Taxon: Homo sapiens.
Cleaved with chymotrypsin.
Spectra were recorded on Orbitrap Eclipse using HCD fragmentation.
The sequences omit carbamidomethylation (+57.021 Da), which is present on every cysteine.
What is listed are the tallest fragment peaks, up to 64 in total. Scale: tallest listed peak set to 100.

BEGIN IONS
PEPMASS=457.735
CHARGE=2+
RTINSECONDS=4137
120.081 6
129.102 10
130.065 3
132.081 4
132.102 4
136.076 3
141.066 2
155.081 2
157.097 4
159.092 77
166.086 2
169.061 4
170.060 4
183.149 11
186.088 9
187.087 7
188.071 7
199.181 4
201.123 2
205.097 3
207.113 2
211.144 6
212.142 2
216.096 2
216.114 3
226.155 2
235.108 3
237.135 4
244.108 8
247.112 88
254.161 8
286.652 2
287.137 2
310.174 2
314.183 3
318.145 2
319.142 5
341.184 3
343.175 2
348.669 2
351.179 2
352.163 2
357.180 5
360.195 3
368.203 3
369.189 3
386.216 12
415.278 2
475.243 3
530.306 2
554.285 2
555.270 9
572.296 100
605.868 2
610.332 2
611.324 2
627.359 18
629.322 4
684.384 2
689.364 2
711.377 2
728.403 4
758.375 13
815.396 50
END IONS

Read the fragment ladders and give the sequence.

A precursor at m/z 457.735 with charge 2+ means a neutral mass of 913.455 Da.

With water plus a proton (19.018) as the starting point, the y ladder from the C-terminus reads:
y1 205.097: +186.079 = W
y2 319.142: +114.045 = N
y3 475.243: +156.101 = R
y4 572.296: +97.053 = P
y5 758.375: +186.079 = W
y6 815.396: +57.021 = G
Taking the last y ion from MH+ leaves 99.07 = V

b series read N-terminus first; origin at a proton (1.007):
b(n) 157.097: +156.090 = a gap that could be R, or G + V
b(n) 343.175: +186.078 = W

With a calculated mass of 913.456 Da, VGWPRNW is the matched peptide.

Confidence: 99%
What each peak is:
129.102,a2
157.097,b2
159.092,immonium W
187.087,y1-18
205.097,y1
216.114,int GW-28
244.108,int GW
254.161,int PR
286.652,y4^2
319.142,y2
343.175,b3
368.203,int PRN
475.243,y3
554.285,y4-18
555.270,y4-17
572.296,y4
758.375,y5
815.396,y6